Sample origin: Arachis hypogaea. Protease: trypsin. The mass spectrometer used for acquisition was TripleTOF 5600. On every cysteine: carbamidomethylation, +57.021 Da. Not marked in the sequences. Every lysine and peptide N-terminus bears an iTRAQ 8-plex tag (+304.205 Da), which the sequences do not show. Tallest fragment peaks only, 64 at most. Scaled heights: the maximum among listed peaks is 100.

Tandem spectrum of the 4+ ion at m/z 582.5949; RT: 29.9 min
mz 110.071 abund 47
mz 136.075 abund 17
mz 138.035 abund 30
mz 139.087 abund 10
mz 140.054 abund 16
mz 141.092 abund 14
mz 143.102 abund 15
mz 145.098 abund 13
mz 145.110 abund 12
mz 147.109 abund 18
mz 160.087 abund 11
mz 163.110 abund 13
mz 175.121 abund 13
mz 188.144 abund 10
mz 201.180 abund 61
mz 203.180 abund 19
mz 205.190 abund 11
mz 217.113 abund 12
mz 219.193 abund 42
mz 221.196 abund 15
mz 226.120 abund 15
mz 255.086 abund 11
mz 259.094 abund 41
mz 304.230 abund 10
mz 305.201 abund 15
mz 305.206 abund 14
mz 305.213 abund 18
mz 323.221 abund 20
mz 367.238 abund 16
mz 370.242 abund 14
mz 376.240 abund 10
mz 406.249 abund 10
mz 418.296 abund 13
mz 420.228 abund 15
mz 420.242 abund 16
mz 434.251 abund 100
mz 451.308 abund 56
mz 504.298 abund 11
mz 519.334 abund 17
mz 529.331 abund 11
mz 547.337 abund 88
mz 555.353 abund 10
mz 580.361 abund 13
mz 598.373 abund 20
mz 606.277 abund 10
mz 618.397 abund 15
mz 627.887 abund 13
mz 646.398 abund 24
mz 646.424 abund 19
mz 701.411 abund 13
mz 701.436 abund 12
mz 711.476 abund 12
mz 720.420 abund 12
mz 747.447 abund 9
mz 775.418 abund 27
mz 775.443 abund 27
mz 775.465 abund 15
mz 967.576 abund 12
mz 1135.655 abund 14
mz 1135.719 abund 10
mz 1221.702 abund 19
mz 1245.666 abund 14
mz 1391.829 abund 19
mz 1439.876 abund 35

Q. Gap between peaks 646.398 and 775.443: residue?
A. The difference is 129.045, which corresponds to glutamate (E), residue mass 129.043.

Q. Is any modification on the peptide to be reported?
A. Modifications to report: none.

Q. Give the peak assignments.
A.
451.31,y1 +K
598.37,y2 +F
711.48,y3 +L
1439.88,y9
720.42,y9²⁺
434.25,b1 +E
547.34,b2 +L
646.40,b3 +V
775.44,b4 +E
627.89,b8²⁺
1391.83,b9 +H
529.33,b2-H2O
967.58,b6-H2O
406.25,a1
519.33,a2
618.40,a3
747.45,a4
226.12,internal PQ
367.24,internal PLR
504.30,internal PLRH
110.07,Imm-H
305.21,tag ion

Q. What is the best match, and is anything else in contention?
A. ELVELPLRHPQLFK 0.99

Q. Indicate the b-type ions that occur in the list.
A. b1, b2, b3, b4, b8 and b9.